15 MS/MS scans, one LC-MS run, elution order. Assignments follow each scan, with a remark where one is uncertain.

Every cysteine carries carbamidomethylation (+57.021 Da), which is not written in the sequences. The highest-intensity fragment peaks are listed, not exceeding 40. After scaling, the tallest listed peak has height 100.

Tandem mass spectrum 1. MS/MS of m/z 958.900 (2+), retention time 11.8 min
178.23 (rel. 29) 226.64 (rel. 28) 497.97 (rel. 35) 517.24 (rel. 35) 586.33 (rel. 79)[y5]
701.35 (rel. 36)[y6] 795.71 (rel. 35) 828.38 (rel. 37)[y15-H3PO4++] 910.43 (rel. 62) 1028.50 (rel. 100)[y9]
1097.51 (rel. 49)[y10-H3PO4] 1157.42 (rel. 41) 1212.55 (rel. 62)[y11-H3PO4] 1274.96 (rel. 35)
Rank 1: YKEDADS(ph)PTEDGEKPR [90%]
Mods: phosphorylation on S7
Bond coverage: 3 of 15
Protein: E3 ubiquitin-protein ligase MGRN1 (Mgrn1, Q9D074)

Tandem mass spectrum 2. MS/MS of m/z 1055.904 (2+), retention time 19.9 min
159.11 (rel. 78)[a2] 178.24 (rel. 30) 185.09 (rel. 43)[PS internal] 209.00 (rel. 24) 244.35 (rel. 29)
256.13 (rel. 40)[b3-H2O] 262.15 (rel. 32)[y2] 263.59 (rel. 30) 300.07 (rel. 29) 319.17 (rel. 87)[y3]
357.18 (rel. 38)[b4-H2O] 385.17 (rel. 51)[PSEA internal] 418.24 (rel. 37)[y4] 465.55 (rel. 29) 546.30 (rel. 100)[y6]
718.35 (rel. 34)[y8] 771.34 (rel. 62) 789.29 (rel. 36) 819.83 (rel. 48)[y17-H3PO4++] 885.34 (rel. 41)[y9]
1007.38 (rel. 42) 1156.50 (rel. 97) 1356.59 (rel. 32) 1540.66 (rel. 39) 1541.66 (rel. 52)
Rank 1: SVSTPSEAGS(ph)QDS(ph)GDGAVGSR [40%]; alternatively SVSTPS(ph)EAGSQDS(ph)GDGAVGSR [25%]; alternatively S(ph)VSTPSEAGSQDS(ph)GDGAVGSR [10%]; alternatively SVS(ph)TPSEAGSQDS(ph)GDGAVGSR [5%]
Too few site-determining ions to place the modification firmly.

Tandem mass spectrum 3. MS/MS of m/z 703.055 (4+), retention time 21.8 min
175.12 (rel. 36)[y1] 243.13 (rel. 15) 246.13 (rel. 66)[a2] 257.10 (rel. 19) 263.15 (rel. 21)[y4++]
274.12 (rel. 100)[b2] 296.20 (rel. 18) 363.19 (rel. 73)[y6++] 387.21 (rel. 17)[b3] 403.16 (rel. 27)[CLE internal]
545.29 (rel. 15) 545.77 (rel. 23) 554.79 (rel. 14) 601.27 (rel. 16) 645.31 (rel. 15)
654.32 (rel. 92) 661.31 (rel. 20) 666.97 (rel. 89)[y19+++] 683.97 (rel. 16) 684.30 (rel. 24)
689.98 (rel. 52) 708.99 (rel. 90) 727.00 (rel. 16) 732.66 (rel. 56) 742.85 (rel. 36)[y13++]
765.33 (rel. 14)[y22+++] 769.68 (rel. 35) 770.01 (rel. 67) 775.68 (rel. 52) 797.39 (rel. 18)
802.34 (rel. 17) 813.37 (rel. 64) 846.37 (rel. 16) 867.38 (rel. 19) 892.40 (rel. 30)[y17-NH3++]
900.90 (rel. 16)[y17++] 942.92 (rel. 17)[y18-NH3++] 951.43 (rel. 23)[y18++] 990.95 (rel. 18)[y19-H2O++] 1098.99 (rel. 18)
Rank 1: ICLEAGS(ph)PTGSGDQSSRGEDAEGHRR [80%]; alternatively ICLEAGSPT(ph)GSGDQSSRGEDAEGHRR [10%]
Too few site-determining ions to place the modification firmly.
Protein: APC membrane recruitment protein 2 (Amer2, Q8CCJ4)

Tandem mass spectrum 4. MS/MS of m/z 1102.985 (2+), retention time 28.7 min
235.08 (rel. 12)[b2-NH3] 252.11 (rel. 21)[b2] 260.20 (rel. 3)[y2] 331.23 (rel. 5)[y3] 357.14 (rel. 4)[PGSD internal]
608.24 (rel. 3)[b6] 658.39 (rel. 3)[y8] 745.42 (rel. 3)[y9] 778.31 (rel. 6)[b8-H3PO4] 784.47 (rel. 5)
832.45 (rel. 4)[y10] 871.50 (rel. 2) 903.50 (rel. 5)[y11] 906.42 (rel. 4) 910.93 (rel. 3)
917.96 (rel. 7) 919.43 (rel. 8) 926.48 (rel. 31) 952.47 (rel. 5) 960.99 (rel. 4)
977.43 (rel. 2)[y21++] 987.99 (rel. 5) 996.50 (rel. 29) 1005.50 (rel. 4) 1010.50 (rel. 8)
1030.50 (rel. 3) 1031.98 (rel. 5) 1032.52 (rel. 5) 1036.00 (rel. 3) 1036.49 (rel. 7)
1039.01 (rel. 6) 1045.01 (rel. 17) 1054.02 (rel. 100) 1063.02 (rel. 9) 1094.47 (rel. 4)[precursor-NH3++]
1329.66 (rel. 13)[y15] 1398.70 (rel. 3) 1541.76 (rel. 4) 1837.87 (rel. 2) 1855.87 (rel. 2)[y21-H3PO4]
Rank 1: NHPGSDTS(ph)PEAEASSGGGGVALK [85%]; alternatively NHPGSDT(ph)SPEAEASSGGGGVALK [5%]
Too few site-determining ions to place the modification firmly.
Mods: phosphorylation on S8
Bond coverage: 9 of 22
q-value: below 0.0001
Protein: Large neutral amino acids transporter small subunit 2 (Slc7a8, Q9QXW9)

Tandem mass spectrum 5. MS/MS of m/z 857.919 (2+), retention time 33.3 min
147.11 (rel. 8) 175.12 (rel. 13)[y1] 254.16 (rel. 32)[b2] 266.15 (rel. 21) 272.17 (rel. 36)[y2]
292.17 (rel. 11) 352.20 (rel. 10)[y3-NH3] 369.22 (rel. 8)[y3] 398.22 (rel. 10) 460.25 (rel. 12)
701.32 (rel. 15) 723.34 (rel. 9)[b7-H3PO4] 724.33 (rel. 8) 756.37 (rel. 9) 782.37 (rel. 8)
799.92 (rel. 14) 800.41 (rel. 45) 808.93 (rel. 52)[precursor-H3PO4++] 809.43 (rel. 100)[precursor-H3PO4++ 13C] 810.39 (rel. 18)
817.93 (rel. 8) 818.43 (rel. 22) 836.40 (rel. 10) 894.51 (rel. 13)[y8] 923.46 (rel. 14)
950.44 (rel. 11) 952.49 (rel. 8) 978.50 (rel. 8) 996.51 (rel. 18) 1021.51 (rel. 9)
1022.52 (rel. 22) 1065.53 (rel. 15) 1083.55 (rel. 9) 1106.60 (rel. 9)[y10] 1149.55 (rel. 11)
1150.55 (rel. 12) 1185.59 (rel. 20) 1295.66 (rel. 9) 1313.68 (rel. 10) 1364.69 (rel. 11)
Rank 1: RPSTS(ph)PDVLQGQPPR [40%]; alternatively RPS(ph)TSPDVLQGQPPR [30%]; alternatively RPST(ph)SPDVLQGQPPR [15%]
Too few site-determining ions to place the modification firmly.
Protein: Ubiquitin-conjugating enzyme E2 J1 (Ube2j1, Q9JJZ4)

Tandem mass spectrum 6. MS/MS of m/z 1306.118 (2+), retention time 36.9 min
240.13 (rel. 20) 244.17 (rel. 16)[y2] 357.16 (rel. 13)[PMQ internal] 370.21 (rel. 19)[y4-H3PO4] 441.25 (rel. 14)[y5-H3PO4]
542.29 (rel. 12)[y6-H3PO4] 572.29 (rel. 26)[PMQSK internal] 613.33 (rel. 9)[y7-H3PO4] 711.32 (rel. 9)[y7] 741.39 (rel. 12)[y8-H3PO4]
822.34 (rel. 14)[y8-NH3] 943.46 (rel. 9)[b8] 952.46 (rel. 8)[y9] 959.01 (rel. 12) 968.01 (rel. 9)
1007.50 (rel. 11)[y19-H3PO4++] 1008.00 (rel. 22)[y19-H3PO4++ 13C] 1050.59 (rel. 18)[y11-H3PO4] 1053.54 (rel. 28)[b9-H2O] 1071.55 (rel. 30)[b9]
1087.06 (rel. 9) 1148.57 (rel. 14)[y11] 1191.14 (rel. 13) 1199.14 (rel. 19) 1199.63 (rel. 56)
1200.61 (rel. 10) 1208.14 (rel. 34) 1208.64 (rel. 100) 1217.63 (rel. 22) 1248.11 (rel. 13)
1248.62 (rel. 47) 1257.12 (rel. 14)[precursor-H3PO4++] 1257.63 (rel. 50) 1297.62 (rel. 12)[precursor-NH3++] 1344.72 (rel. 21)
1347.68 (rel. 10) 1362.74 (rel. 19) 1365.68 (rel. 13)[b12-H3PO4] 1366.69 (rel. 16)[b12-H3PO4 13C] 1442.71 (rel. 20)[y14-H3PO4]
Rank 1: ELEKPMQSKPQS(ph)PVIQATAGS(ph)PK [95%]
Mods: phosphorylation on S12 and phosphorylation on S21
Bond coverage: 6 of 22
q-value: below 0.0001
Protein: Brefeldin A-inhibited guanine nucleotide-exchange protein 2 (Arfgef2, A2A5R2)

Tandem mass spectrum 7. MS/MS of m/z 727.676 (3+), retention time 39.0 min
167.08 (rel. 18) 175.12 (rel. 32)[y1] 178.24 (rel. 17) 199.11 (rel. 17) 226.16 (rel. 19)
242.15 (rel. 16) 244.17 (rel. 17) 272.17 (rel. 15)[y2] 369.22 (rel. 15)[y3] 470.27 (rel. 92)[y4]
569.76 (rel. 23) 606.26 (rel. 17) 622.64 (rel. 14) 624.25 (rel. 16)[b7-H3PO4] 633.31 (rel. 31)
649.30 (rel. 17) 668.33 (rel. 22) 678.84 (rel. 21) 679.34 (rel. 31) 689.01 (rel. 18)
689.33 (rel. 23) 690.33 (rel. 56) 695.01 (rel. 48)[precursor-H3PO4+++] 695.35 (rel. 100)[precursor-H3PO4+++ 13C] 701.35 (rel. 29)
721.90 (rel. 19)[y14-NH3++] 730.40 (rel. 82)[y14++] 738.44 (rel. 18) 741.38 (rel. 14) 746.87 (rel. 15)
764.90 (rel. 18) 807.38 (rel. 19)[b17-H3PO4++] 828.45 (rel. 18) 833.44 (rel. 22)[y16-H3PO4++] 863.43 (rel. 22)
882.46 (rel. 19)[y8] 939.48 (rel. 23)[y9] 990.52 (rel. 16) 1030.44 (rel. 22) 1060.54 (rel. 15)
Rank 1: SGGDTHS(ph)PPRGLGPSIDTPPR [90%]
Mods: phosphorylation on S7
Bond coverage: 7 of 20
Protein: SLIT-ROBO Rho GTPase-activating protein 3 (Srgap3, Q812A2)

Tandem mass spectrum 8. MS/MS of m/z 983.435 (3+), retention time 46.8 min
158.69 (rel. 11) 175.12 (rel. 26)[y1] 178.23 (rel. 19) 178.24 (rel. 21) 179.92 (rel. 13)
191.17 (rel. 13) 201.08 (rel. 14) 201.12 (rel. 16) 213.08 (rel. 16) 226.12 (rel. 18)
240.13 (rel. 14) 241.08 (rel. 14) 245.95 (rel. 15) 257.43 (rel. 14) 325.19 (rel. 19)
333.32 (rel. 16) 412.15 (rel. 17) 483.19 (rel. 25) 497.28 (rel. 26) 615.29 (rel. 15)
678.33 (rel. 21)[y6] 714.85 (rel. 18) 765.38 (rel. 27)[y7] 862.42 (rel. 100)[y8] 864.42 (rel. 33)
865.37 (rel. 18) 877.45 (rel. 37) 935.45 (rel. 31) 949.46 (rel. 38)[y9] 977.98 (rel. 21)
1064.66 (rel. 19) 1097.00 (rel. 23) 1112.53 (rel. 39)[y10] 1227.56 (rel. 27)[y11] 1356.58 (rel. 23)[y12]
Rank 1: YKAQPAPPELNS(ph)ESEDYSPSSSETVR [60%]; alternatively YKAQPAPPELNSES(ph)EDYSPSSSETVR [30%]
Too few site-determining ions to place the modification firmly.
Protein: Serine/threonine-protein kinase DCLK1 (Dclk1, Q9JLM8)

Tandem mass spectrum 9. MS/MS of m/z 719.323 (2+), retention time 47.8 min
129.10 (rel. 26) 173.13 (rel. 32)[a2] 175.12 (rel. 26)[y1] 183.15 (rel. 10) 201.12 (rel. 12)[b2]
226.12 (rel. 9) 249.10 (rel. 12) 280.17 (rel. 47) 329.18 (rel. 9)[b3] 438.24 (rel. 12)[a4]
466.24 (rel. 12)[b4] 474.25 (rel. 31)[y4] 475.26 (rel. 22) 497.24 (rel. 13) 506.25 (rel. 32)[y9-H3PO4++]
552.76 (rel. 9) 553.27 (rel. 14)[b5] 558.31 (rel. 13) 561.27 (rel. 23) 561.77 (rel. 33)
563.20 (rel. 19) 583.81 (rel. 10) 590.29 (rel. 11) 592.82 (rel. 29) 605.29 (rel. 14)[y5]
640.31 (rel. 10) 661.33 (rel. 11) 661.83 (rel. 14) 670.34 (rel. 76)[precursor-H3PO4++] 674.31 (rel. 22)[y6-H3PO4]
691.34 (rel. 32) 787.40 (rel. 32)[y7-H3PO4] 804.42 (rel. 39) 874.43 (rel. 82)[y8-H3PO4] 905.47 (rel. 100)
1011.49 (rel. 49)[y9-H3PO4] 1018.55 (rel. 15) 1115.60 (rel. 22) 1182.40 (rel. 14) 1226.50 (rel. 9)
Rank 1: SIQHSIS(ph)MPAMR [99%]
Mods: phosphorylation on S7
Bond coverage: 7 of 11

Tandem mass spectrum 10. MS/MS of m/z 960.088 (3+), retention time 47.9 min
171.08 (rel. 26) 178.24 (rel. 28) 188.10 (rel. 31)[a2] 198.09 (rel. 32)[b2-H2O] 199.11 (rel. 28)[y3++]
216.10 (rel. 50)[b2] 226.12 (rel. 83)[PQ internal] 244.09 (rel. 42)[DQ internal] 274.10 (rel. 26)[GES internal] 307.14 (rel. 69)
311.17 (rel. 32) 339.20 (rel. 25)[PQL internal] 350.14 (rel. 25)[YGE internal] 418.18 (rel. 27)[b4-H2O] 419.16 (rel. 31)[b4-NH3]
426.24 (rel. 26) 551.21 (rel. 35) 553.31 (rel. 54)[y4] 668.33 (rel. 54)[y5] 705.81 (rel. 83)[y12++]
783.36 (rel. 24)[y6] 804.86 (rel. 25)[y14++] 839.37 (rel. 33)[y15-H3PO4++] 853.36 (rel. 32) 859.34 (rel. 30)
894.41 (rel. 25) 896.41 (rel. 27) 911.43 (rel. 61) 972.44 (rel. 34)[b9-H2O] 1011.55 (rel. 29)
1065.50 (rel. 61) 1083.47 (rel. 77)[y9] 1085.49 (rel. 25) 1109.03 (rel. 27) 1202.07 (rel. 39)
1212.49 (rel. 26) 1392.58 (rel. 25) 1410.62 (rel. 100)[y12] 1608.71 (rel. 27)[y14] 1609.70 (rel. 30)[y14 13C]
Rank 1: QSYGESPQLLS(ph)PTPTEGDQDDRSYK [85%]
Mods: phosphorylation on S11
Bond coverage: 8 of 24

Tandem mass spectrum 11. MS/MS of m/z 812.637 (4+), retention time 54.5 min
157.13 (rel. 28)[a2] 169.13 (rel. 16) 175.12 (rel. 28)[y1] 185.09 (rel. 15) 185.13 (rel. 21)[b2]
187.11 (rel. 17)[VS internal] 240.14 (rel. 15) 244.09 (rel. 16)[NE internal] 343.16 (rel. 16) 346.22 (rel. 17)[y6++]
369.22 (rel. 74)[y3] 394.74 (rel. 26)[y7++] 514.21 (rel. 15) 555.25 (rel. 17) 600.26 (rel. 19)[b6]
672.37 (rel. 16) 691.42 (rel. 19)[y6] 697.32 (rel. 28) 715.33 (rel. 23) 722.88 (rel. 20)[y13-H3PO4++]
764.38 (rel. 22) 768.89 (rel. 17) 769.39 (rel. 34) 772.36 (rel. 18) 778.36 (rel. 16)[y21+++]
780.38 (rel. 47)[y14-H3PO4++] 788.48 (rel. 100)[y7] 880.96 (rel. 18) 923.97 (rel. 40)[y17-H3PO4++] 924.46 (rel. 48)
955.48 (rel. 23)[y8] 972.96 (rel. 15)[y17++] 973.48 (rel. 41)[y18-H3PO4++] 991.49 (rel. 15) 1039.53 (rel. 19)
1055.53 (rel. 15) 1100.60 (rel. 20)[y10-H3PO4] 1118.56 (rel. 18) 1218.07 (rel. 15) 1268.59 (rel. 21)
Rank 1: IADGNEITTGTMVSSIDSEKQDS(ph)PPPKPPR [85%]
Mods: phosphorylation on S23
Bond coverage: 9 of 29
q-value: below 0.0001
Protein: Tyrosine-protein phosphatase non-receptor type 12 (Ptpn12, P35831)

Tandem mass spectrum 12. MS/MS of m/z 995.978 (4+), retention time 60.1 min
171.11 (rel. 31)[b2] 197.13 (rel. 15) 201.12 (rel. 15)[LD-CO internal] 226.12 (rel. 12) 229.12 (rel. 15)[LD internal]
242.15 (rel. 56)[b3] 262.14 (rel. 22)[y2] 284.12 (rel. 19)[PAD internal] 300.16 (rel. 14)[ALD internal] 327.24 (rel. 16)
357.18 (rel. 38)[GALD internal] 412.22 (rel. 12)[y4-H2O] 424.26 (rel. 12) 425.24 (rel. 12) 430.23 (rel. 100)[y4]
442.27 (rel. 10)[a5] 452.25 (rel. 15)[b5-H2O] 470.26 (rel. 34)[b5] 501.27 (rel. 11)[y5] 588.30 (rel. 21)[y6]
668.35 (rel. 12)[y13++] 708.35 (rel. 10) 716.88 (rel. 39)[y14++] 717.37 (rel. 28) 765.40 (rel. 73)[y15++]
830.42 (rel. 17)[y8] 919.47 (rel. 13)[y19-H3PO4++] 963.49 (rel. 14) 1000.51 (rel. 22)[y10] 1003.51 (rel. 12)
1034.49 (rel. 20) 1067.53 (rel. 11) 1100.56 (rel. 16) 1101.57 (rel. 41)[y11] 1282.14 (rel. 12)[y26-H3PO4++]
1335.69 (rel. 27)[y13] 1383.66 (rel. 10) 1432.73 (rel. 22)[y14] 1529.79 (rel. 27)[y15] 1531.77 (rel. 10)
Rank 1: IGALDLTNSSSSSSPTTTTHSPAAS(ph)PPPHTAVLESAPADK [60%]; alternatively IGALDLTNSSSSSSPTTTTHS(ph)PAASPPPHTAVLESAPADK [10%]
Too few site-determining ions to place the modification firmly.

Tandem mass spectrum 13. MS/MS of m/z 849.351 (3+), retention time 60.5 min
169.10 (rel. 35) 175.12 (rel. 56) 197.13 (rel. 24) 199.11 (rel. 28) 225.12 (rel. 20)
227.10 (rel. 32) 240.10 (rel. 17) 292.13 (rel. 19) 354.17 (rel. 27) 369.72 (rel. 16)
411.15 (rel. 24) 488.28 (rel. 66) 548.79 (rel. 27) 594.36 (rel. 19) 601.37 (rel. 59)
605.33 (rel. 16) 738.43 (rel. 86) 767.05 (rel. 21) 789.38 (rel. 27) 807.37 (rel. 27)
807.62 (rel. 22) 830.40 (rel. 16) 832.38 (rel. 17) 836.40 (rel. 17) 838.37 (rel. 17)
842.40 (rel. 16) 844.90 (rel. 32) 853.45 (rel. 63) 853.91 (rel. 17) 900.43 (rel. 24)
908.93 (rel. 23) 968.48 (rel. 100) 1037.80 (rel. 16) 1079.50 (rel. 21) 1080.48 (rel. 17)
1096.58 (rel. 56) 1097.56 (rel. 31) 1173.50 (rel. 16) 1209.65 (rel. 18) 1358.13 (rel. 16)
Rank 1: KVAELEEEQSQGS(ph)SSYS(ph)DWVK [10%]; alternatively KVAELEEEQSQGSS(ph)SYS(ph)DWVK [10%]; alternatively KVAELEEEQS(ph)QGSSSYS(ph)DWVK [10%]; alternatively KVAELEEEQSQGSSS(ph)YS(ph)DWVK [5%]
Too few site-determining ions to place the modification firmly.

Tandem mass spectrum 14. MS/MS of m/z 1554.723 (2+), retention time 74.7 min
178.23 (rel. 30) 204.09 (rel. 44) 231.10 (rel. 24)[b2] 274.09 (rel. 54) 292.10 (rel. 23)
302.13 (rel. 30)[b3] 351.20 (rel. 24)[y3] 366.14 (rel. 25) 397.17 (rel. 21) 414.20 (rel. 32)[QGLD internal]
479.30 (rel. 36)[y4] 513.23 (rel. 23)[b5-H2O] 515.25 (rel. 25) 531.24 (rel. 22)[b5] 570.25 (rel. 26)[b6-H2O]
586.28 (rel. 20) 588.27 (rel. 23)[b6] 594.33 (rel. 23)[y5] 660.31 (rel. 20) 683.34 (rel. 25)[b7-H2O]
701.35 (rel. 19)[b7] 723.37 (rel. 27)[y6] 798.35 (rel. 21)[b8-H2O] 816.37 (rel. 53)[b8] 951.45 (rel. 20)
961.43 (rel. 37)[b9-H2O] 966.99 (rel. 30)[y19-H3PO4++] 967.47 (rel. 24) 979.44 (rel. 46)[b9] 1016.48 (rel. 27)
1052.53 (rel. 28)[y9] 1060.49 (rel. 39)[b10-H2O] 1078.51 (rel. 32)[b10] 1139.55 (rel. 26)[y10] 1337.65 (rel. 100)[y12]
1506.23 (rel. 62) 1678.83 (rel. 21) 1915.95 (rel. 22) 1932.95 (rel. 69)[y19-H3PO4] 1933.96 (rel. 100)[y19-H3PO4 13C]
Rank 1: TEATQGLDYVPSAGTIS(ph)PTSSLEEDKGFK [85%]; alternatively TEATQGLDYVPSAGT(ph)ISPTSSLEEDKGFK [5%]; alternatively TEATQGLDYVPS(ph)AGTISPTSSLEEDKGFK [5%]
Too few site-determining ions to place the modification firmly.
Mods: phosphorylation on S17
Bond coverage: 15 of 28
Protein: Microtubule-associated protein 1A (Map1a, Q9QYR6)

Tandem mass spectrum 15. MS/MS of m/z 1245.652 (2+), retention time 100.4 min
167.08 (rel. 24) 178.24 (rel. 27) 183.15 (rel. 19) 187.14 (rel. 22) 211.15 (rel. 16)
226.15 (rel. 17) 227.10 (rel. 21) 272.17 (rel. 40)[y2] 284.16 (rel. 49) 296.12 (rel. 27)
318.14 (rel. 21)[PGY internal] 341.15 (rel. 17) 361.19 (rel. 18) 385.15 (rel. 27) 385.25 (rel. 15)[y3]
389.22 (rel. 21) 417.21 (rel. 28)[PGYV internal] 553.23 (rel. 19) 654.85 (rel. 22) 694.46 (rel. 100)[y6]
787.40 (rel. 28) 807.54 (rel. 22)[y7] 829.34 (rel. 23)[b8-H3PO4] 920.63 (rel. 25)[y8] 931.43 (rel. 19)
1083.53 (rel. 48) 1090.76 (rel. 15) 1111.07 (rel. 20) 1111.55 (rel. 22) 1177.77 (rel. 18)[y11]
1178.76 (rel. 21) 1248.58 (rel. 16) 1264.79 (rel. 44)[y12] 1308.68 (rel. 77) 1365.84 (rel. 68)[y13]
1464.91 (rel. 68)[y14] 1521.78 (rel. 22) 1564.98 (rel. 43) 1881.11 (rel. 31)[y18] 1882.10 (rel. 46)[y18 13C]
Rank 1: S(ph)ESPEPGYVVTSSGLLLPVLLPR [60%]; alternatively SES(ph)PEPGYVVTSSGLLLPVLLPR [35%]
Too few site-determining ions to place the modification firmly.
Protein: Alsin (Als2, Q920R0)

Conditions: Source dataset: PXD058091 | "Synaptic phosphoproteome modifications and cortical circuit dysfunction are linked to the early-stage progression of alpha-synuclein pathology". The biological material was derived from Mus musculus. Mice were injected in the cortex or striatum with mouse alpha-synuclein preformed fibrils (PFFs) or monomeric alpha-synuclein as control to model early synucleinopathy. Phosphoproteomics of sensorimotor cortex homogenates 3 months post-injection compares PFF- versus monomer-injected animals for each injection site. Conditions of this sample: strain: C57; material: sensorimotor cortex homogenate; treatment: alpha-synuclein preformed fibrils; time: 3 months post-injection; extract: phosphopeptide enrichment (PolyMAC). Digestion of the proteins employed trypsin. The peptide ions were fragmented by HCD; the mass spectrometer was Orbitrap Fusion Lumos.